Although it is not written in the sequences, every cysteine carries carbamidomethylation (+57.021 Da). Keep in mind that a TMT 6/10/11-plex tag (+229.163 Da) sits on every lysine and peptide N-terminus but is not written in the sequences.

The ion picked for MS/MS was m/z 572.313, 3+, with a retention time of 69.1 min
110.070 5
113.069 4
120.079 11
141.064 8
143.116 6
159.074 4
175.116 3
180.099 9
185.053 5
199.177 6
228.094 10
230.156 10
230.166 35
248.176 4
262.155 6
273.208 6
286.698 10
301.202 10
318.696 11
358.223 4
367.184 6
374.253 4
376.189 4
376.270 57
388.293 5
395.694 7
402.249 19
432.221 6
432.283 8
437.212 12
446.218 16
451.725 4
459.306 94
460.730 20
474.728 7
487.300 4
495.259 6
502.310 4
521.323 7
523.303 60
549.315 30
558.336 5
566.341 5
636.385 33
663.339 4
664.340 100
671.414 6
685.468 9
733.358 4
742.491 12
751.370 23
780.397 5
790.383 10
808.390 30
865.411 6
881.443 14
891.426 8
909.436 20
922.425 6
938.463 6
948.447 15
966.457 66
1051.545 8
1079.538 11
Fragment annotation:
  376.270 y1 +K
  523.303 y2 +M(ox)
  262.155 y2^2
  636.385 y3 +L
  318.696 y3^2
  301.202 b1 +A
  402.249 b2 +T
  549.315 b3 +F
  664.340 b4 +D
  751.370 b5 +S
  808.390 b6 +G
  909.436 b7 +T
  966.457 b8 +G
  1079.538 b9 +L
  459.306 y2-CH4SO
  230.156 y2-CH4SO^2
  286.698 y3-CH4SO^2
  685.468 y4-CH4SO
  742.491 y5-CH4SO
  733.358 b5-H2O
  790.383 b6-H2O
  891.426 b7-H2O
  948.447 b8-H2O
  273.208 a1
  374.253 a2
  521.323 a3
  780.397 a6
  881.443 a7
  938.463 a8
  1051.545 a9
  141.064 internal-GT-H2O
  159.074 internal-GT
  120.079 imm. F
  230.166 intact tag
Leading candidate: ATFDSGTGLLM(ox)K, probability 0.99
PTMs: oxidation on M11 | Elemental formula: C70[13C]8H129N15[15N]2O23S | Theoretical neutral mass: 1713.9377 Da | Cleavages seen: 11 of 11 | Organism: Mus musculus | Neutral mass: 1713.917 Da | Order not shown by the fragments: none

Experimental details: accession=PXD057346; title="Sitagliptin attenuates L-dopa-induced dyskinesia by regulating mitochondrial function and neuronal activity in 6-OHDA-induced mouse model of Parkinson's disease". The sample under study is from Mus musculus. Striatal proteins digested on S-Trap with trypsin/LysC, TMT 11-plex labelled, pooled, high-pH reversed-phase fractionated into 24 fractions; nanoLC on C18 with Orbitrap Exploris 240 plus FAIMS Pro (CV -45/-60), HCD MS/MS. Recorded for this sample: run type: fraction series; material: striatum; mixed conditions: vehicle + L-dopa and sitagliptin + L-dopa; fraction: fraction 09. Digestion was done with trypsin. MS/MS on Orbitrap Exploris 240, fragmentation by HCD.